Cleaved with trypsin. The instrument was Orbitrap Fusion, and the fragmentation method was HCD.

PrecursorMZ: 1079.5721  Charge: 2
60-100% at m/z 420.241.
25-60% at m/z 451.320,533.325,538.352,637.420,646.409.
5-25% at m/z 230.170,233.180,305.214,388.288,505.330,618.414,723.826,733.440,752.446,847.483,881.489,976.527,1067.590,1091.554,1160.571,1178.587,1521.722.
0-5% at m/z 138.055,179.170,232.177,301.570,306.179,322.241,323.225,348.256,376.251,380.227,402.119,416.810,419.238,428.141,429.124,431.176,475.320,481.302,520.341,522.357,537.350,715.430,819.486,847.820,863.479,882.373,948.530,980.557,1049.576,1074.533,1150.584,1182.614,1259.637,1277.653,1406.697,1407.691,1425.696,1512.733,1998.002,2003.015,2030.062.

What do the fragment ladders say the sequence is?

Since the precursor at m/z 1079.5721 has charge 2+, its neutral mass is 2157.130 Da.

y series, read from the C-terminus, beginning at water plus a proton (19.018):
y1 451.320: +432.302 = K(+304.21)
y2 538.352: +87.032 = S
y3 637.420: +99.068 = V
y4 752.446: +115.026 = D
y5 881.489: +129.043 = E
y6 980.557: +99.068 = V
y7 1067.590: +87.033 = S
y8 1182.614: +115.024 = D
y10 1425.696: +243.082 = a gap that may be D + Q, or E + N, or G + W (this step gives no order)
y11 1512.733: +87.037 = S
Mass difference, last y ion to MH+: 645.40 = an unread stretch

The b ladder begins at 1.007 (a proton) and is read from the N-terminus:
b1 420.241: +419.234 = D with the terminal +304.21
b2 533.325: +113.084 = L/I
b3 646.409: +113.084 = L/I
b4 733.440: +87.031 = S
b5 847.483: +114.043 = N
b6 976.527: +129.044 = E
b7 1091.554: +115.027 = D
b8 1178.587: +87.033 = S
b9 1277.653: +99.066 = V
b10 1406.697: +129.044 = E
b11 1521.722: +115.025 = D
What is left from the last b ion to MH+ less water: 618.40 = an unread stretch

The matched peptide is (tmtpro)-DLLSNEDSVEDVSK(tmtpro), calculated mass 2157.130 Da. The masses do not tell L from I, so that choice is not read from the ladders.

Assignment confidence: secure, 99%
Assigned peaks: 451.320 y1; 538.352 y2; 637.420 y3; 752.446 y4; 881.489 y5; 980.557 y6; 1067.590 y7; 1182.614 y8; 1425.696 y10; 1512.733 y11; 420.241 b1; 533.325 b2; 646.409 b3; 733.440 b4; 847.483 b5; 976.527 b6; 1091.554 b7; 1178.587 b8; 1277.653 b9; 1406.697 b10; 1521.722 b11; 520.341 y2-H2O; 863.479 y5-H2O; 1049.576 y7-H2O; 1407.691 y10-H2O; 715.430 b4-H2O; 1074.533 b7-NH3; 1160.571 b8-H2O; 1259.637 b9-H2O; 505.330 a2; 618.414 a3; 819.486 a5; 948.530 a6; 1150.584 a8; 431.176 internal-EDSV; 305.214 whole tag